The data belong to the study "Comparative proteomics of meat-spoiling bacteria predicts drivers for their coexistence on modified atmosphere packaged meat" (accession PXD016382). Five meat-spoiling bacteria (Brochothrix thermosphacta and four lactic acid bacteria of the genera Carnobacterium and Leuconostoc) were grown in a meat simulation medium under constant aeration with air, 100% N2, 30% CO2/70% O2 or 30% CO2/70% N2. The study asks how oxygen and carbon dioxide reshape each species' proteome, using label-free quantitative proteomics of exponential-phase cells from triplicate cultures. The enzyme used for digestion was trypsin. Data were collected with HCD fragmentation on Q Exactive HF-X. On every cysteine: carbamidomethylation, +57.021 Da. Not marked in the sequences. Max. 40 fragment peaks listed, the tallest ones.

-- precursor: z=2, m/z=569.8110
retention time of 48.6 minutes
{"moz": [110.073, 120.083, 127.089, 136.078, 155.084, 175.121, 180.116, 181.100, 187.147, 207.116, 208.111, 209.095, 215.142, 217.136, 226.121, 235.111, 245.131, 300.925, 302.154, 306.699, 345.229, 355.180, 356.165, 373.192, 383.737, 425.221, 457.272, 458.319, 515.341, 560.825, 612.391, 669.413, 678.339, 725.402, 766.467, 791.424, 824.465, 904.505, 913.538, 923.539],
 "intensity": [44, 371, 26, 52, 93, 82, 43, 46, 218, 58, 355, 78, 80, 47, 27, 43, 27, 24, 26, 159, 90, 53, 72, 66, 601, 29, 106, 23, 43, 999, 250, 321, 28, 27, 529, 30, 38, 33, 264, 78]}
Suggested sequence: AYLIDSITDK
ID confidence: good, 90%
Modified residues: none
Molecular formula: C51H83N11O18
Theoretical neutral mass: 1137.5918 Da
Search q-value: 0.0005
Neutral mass: 1137.607 Da
Matched peaks:
678.339 y6+
791.424 y7+
904.505 y8+
235.111 b2+
207.116 a2+
136.078 Imm-Y